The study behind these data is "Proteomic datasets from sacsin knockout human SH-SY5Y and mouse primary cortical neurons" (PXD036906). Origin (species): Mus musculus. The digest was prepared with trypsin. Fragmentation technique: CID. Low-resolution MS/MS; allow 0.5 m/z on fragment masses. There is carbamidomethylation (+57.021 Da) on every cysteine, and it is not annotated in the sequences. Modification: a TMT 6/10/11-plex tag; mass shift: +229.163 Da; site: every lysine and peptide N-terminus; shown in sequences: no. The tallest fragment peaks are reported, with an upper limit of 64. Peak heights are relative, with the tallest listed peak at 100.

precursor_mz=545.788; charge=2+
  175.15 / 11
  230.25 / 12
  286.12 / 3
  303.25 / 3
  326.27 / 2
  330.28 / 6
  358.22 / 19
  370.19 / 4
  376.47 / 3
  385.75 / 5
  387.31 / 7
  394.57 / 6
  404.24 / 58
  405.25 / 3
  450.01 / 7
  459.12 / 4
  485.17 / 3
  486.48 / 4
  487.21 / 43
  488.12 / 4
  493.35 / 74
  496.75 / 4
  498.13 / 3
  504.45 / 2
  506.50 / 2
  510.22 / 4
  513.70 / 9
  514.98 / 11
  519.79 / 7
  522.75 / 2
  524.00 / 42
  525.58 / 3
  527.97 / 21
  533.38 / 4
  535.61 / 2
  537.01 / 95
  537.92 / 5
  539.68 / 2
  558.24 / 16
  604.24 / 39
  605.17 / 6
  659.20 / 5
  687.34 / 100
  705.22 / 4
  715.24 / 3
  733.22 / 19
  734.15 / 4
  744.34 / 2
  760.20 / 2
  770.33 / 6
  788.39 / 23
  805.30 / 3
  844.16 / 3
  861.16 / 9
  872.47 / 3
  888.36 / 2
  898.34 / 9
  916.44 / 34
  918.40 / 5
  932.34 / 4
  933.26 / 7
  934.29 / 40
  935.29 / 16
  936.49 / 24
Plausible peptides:
* QEAETQR - 0.99
Mods: only the fixed ones
Chemical formula: C41[13C]4H76N13[15N]O17
Matched intensity: 57%
Bond coverage: 6 of 6
Source protein: Acyl-coenzyme A thioesterase 11 (Acot11, Q8VHQ9)
Residues: 308-314
Organism: Mus musculus
Fragment annotation: 175.15: y1+; 286.12: y2-NH3+; 303.25: y2+; 330.28: a1+; 358.22: b1+; 404.24: y3+; 405.25: y3+ isotope; 487.21: b2+; 488.12: b2+ isotope; 533.38: y4+; 537.01: precursor-H2O++; 558.24: b3+; 604.24: y5+; 605.17: y5+ isotope; 687.34: b4+; 715.24: y6-H2O+; 733.22: y6+; 734.15: y6+ isotope; 770.33: b5-H2O+; 788.39: b5+; 898.34: b6-H2O+; 916.44: b6+